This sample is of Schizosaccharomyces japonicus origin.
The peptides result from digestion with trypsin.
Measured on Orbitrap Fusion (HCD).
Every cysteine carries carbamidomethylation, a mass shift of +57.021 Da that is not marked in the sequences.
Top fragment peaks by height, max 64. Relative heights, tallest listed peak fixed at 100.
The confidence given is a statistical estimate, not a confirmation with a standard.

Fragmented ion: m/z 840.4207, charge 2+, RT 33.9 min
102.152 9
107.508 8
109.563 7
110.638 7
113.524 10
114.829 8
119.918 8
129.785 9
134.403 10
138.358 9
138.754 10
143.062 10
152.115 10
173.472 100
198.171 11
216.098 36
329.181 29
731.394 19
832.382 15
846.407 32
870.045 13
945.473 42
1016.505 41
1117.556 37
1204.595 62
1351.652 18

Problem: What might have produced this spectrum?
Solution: SQIFSTAVDNQNTVR
Estimated confidence: 0.99

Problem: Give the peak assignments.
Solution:
216.098 b(2)
329.181 b(3)
846.407 y(7)
945.473 y(8)
1016.505 y(9)
1117.556 y(10)
1204.595 y(11)
1351.652 y(12)

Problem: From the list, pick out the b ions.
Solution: b2 and b3.